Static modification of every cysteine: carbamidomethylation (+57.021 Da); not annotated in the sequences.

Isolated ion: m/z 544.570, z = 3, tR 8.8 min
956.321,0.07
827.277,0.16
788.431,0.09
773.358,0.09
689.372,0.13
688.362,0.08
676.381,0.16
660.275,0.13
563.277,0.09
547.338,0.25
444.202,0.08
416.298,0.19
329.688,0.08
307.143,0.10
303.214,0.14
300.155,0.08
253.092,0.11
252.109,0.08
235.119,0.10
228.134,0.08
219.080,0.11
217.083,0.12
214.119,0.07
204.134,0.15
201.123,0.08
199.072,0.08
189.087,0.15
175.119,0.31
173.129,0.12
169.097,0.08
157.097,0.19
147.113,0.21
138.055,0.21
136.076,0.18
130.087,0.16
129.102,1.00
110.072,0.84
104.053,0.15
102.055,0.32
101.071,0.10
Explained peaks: y1 (175.119) | y2 (303.214) | y3 (416.298) | y4 (547.338) | y5 (676.381) | b2 (217.083) | b7 (827.277) | b8 (956.321) | y5-H2O²⁺ (329.688) | b2-H2O (199.072) | a2 (189.087) | imm. E (102.055) | imm. M (104.053) | imm. H (110.072)
Putative IDs:
1) SEDHENDEEMIKR (confidence 99%)
Chemical formula: C64H102N20O28S; Share of listed intensity explained: 44%; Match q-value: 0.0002; Observed mass: 1630.688 Da

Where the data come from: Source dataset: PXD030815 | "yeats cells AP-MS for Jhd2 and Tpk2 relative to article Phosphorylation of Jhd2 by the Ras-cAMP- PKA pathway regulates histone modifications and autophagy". The sample comes from Saccharomyces cerevisiae. Sample details: material: affinity-purified protein complexes from cell lysate; medium: YPD rich medium; time: grown to OD600 1.0; extract: anti-FLAG or IgG bead affinity purification, on-bead trypsin digest. The peptides come from proteins digested with trypsin. Data were collected with HCD fragmentation on Q Exactive HF.